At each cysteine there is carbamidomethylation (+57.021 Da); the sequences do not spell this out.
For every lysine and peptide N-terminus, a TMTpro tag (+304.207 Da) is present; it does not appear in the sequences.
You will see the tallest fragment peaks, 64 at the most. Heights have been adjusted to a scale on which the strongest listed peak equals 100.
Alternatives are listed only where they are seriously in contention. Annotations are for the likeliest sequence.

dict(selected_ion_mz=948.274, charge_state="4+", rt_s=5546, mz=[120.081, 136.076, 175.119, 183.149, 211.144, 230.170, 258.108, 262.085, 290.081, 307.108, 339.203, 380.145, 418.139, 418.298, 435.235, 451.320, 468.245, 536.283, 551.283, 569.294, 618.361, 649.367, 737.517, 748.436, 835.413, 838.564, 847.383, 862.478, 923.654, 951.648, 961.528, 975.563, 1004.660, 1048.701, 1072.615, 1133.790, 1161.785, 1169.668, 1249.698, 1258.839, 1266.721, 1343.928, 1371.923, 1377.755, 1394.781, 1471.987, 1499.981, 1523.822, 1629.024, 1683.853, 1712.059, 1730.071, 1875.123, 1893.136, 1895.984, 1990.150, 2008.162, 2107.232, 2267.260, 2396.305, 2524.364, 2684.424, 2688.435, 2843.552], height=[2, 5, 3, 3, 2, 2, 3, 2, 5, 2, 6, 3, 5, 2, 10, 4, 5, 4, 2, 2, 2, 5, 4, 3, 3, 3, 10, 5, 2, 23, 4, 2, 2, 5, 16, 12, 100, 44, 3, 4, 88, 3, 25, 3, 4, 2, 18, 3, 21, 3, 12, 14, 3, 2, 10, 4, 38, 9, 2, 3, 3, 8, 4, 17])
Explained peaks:
1161.785,b5
1266.721,y11
1169.668,y10
2008.162,b12
1371.923,b7
951.648,b3
1629.024,b9
1499.981,b8
1072.615,y9
1730.071,b10
1133.790,a5
1712.059,b10-H2O
435.235,y3
2107.232,b13
339.203,internal-PLQ
1048.701,b4
418.139,internal-CEQ
136.076,Imm-Y
649.367,y5
290.081,internal-CE
468.245,internal-PLQE
862.478,y7
536.283,y4
1258.839,b6
737.517,b1
1394.781,y12
1990.150,b12-H2O
1875.123,b11-H2O
1249.698,y11-NH3
1377.755,y12-NH3
2524.364,b16
175.119,y1
2396.305,b15
183.149,internal-LP-CO
1683.853,y14
838.564,b2
1523.822,y13
258.108,internal-QE
1343.928,a7
748.436,y6
380.145,internal-TYD
262.085,internal-CE-CO
618.361,internal-PPPLNV
923.654,a3
975.563,y8
569.294,internal-PLQET
1893.136,b11
211.144,internal-LP
1471.987,a8
2267.260,b14
Assignment: KTLPIPLQETYDVCEQPPPLNVLTPYR 99%
PTMs: only the fixed ones | Explained intensity: 89% | Protein: Actin-binding protein WASF1 (Wasf1, Q5BJU7) | Taxon: Rattus norvegicus | Precursor neutral mass: 3789.067 Da | Order not fixed by the main ion series: P25-Y26

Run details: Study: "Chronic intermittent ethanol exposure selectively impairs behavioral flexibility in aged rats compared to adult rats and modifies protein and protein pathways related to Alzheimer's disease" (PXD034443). The sample was taken from Rattus norvegicus. Proteins were proteolysed with trypsin. The instrument in this experiment was Q Exactive HF.